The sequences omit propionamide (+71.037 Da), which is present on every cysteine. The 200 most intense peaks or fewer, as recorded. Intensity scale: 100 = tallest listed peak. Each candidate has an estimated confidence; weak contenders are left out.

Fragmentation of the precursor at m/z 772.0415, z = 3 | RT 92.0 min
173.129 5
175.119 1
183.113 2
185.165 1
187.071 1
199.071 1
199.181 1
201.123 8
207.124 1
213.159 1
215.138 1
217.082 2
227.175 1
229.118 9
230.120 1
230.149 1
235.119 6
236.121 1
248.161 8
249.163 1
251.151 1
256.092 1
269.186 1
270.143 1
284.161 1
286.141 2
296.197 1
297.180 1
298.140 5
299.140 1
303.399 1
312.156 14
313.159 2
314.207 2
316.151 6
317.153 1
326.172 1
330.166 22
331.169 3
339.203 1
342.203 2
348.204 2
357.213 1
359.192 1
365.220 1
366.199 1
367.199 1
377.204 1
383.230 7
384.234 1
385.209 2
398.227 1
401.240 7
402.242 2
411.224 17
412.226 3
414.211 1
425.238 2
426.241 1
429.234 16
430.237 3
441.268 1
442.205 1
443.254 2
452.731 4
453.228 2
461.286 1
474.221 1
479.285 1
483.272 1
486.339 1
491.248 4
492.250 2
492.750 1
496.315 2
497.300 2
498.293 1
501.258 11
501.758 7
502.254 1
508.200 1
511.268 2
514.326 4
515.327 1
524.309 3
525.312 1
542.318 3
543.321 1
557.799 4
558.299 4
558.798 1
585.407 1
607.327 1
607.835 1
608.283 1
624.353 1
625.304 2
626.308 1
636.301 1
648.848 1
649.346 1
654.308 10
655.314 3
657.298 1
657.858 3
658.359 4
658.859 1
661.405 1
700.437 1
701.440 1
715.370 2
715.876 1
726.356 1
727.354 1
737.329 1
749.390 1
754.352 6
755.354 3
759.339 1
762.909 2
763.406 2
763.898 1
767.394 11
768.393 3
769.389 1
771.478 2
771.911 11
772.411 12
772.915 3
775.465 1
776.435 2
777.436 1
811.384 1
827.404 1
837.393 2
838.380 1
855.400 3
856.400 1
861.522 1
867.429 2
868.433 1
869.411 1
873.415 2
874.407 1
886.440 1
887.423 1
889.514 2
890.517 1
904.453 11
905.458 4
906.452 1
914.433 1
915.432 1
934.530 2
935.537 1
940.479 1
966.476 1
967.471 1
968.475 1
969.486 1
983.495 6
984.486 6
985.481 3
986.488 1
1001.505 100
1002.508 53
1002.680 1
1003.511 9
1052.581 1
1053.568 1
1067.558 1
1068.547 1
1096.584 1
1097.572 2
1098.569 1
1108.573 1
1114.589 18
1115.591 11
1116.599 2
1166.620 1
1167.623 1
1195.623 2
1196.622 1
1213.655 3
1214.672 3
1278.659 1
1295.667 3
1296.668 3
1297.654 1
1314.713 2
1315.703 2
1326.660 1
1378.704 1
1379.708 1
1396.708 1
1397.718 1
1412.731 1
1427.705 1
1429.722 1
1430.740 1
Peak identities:
175.119,y1
187.071,b2
256.092,b3-H2O
342.203,y6-NH3(2+)
486.339,y4
585.407,y5
700.437,y6
701.440,y6 iso1
759.339,b8
869.411,b9-H2O
887.423,b9
934.530,y8
935.537,y8 iso1
1108.573,y9
1195.623,y10
1196.622,y10 iso1
1326.660,y11
1427.705,y12
Sequence: GESLADSVQTMSCYADVVVLR
How sure: 0.90
Alternatives: none
PTMs: only the fixed ones; Calculated monoisotopic mass: 2313.0981 Da; Precursor error: +2.0 ppm; Backbone bonds with an ion: 11 of 20; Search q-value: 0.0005; Source protein: Multifunctional protein CAD (CAD, P27708); Taxon: Homo sapiens; Measured neutral mass: 2313.103 Da

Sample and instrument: Source organism: Homo sapiens. Experimental condition: material: anti-Flag immunoprecipitate from whole-cell lysate; extract: Flag affinity pull-down, SDS-PAGE gel bands. Proteins were cut into peptides with trypsin. The mass spectrometer used was Q Exactive HF, with HCD as the fragmentation method.